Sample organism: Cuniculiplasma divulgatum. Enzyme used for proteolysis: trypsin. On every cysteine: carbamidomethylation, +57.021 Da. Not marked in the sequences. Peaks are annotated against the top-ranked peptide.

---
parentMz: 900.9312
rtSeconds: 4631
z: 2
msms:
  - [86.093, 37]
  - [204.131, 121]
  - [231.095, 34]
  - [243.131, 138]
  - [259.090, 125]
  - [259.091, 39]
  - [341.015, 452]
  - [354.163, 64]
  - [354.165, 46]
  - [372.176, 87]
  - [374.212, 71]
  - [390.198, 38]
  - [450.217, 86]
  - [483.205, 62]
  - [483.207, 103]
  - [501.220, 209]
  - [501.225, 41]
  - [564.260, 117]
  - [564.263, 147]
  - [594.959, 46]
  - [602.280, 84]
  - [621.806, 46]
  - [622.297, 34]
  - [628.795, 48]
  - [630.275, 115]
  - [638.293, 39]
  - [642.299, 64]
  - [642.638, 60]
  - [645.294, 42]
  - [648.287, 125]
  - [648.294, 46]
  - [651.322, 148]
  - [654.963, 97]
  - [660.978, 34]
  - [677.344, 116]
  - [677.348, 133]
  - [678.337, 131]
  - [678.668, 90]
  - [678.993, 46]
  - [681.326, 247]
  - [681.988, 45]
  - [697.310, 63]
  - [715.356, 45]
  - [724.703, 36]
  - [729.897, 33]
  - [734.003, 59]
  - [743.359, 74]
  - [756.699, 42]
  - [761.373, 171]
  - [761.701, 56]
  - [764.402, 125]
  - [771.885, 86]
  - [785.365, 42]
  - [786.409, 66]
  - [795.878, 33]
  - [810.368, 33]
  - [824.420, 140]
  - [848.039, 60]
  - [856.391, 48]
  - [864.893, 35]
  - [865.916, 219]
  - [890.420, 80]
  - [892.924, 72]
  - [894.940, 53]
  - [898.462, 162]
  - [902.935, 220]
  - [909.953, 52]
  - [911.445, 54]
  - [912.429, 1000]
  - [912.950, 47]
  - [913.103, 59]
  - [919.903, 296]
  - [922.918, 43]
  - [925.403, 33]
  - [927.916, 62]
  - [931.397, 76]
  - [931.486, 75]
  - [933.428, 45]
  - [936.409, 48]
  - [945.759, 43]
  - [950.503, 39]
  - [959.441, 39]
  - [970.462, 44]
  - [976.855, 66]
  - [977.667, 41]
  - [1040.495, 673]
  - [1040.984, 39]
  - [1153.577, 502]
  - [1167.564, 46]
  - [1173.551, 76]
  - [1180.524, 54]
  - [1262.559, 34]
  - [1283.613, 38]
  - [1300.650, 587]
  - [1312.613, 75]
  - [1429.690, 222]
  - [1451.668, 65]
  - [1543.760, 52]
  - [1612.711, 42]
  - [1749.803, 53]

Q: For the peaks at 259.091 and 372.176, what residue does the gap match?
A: Observed 113.085, residue mass 113.084, matched to leucine or isoleucine (L/I).

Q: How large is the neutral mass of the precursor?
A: (m/z − 1.00728) × 2 = 1799.848 Da.

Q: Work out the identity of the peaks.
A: y_4+ (450.217) | y_5+ +N (564.263) | y_6+ +I (677.348) | y_7+ +F (824.420) | y_8+ +S (911.445) | y_9+ +E (1040.495) | y_10+ +L (1153.577) | y_11+ +F (1300.650) | y_12+ +E (1429.690) | y_12++ (715.356) | y_13++ +L (771.885) | b_2+ +EE (259.091) | b_3+ +L (372.176) | b_4+ +E (501.220) | b_5+ +F (648.287) | b_6+ +L (761.373) | b_7+ +E (890.420) | y_11-NH3+ (1283.613) | y_11-NH3++ (642.299) | b_3-H2O+ (354.165) | b_4-H2O+ (483.207) | b_5-H2O+ (630.275) | b_6-H2O+ (743.359) | b_8-H2O+ (959.441) | a_2+ (231.095)

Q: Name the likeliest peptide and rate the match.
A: EELEFLESFINSSEK
Conf.: 99%

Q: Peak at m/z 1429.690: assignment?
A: mz=1429.690; ion=y_12+; description=the last 12 residues (EFLESFINSSEK), charge 1+

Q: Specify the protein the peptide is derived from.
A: Prefoldin subunit alpha (pfdA, A0A1N5T4A8), residues 12 to 26.